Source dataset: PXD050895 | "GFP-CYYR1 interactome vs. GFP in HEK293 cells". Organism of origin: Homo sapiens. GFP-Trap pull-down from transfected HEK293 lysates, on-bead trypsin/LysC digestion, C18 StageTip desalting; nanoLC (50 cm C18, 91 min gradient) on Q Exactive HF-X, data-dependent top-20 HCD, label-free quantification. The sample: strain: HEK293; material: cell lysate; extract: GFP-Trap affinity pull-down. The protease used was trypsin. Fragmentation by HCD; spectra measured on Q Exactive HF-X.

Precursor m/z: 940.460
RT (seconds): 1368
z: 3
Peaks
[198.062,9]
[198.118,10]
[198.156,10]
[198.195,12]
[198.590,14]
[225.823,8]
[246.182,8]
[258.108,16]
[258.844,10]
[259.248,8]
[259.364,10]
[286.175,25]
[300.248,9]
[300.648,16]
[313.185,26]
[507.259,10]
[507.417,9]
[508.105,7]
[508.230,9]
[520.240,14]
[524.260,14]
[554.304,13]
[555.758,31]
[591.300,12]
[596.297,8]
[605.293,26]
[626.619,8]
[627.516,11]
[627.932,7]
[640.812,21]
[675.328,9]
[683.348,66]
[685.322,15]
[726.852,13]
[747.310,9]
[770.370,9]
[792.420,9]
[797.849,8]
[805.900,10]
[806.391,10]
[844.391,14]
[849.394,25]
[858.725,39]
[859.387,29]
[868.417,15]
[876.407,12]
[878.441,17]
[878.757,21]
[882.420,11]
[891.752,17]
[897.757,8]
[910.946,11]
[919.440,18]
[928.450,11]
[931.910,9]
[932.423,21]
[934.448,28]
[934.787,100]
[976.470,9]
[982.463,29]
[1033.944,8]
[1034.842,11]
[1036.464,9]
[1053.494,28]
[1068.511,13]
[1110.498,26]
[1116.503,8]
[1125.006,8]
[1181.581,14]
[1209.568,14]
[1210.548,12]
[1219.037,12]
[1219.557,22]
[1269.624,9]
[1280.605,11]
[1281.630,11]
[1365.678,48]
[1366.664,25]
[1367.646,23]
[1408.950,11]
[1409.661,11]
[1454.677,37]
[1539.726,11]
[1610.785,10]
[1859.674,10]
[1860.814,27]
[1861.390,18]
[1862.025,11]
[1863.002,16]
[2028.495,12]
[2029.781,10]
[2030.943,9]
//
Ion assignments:
246.182 → y(2)
554.304 → y(5)
683.348 → y(6)
868.417 → y(8)
982.463 → y(9)
1053.494 → y(10)
1181.581 → y(11)
591.300 → y(11)(2+)
1365.678 → y(13)
726.852 → y(14)(2+)
1539.726 → y(15)
770.370 → y(15)(2+)
1610.785 → y(16)
805.900 → y(16)(2+)
1281.630 → y(26)(2+)
258.108 → b(3)
685.322 → b(7)
520.240 → b(11)(2+)
1110.498 → b(12)
555.758 → b(12)(2+)
1209.568 → b(13)
605.293 → b(13)(2+)
1280.605 → b(14)
640.812 → b(14)(2+)
1367.646 → b(15)
1454.677 → b(16)
919.440 → b(20)(2+)
976.470 → b(21)(2+)
1036.464 → y(10)-NH3
882.420 → y(18)-NH3(2+)
596.297 → b(13)-H2O(2+)
675.328 → b(15)-H2O(2+)
910.946 → b(20)-NH3(2+)
1125.006 → b(24)-NH3(2+)
1210.548 → b(26)-NH3(2+)
934.448 → precursor-H2O(3+)
934.787 → precursor-NH3(3+)
313.185 → PSK internal
Best candidate: GEAAAERPGEAAVASSPSKANGQENGHVK (confidence 99%)
PTMs: none; Matched intensity: 52%; From protein: Myristoylated alanine-rich C-kinase substrate (MARCKS, P29966); Position in protein: 12-40; Protein's organism: Homo sapiens; Stretches of unproven order: G1-A3, A4-R7, P8-A11, P17-S18, G22-Q23, N25-H27, V28-K29